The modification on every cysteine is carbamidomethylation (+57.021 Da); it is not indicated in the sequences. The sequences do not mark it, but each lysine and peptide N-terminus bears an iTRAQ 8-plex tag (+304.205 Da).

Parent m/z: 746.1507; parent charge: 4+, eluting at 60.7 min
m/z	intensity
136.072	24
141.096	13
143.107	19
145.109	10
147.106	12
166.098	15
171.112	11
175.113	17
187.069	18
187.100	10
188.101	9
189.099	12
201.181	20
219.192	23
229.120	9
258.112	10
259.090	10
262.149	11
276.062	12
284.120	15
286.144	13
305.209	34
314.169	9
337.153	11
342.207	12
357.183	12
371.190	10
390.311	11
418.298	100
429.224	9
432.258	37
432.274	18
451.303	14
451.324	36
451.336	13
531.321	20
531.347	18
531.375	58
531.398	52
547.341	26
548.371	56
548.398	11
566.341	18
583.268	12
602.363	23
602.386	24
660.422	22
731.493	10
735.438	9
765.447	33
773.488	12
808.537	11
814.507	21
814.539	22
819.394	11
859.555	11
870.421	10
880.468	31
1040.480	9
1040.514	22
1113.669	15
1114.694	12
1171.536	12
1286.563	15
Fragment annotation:
262.149  y2
432.258  y4
531.321  y5
602.363  y6
880.468  y8
1040.480  y9
1171.536  y10
1286.563  y11
418.298  b1
531.375  b2
814.507  b5
Proposed sequence: ILPEGIGEVQEIIDMCDYAVGLSR (0.90)
Formula: C123[13C]7H213N32[15N]O42S2
Theoretical neutral mass: 2980.5192 Da
Precursor mass error: +18.2 ppm
Share of listed intensity explained: 28%
Bonds covered: 11 of 23
Residues whose order the peaks leave open: P3-G5, I6-I13, D17-Y18, G21-L22, S23-R24

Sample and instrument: Sample: Arachis hypogaea. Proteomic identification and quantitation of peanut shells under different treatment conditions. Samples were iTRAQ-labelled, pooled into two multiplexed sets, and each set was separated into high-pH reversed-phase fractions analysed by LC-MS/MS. Sample details: run type: fraction series; material: shell; extract: high-pH reversed-phase peptide fraction; itraq channels: mixed treatment conditions. Digestion enzyme: trypsin. Instrument for these spectra: TripleTOF 5600.